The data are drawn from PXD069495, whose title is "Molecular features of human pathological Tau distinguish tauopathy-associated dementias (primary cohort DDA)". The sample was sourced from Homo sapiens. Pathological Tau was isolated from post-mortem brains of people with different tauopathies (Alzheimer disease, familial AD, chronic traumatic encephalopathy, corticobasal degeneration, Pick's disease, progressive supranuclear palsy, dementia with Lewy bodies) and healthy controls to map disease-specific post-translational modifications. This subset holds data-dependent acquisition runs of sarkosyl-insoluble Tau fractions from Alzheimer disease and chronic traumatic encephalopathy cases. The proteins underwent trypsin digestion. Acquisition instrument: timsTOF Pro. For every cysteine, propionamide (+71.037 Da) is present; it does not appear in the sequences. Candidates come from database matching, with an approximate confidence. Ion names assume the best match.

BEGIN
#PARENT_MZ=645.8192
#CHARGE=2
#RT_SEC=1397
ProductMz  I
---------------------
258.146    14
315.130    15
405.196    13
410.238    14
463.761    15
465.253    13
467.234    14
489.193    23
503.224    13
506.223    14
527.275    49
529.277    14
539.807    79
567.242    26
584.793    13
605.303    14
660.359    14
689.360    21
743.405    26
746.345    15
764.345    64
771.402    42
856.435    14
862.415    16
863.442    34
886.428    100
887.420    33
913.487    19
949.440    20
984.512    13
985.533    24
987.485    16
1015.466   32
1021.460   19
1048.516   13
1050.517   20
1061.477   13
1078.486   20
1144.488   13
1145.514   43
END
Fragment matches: {"258.15": "y_2-H2O", "405.20": "y_3", "527.28": "b_4", "743.41": "a_6", "746.35": "y_6-H2O", "764.35": "y_6", "771.40": "b_6", "886.43": "b_7", "1015.47": "b_8", "1144.49": "b_9"}
Suggested sequence: CRPVPFDEEK
ID confidence: 0.95
Modifications: only the fixed ones
Precursor mass error: +12.7 ppm
Explained intensity: 37%
Bond coverage: 5 of 9
From protein: 1-phosphatidylinositol 4,5-bisphosphate phosphodiesterase gamma-1 (PLCG1, P19174)
Taxon: Homo sapiens
Precursor neutral mass: 1289.624 Da
Order not fixed by the main ion series: C1-V4, P5-F6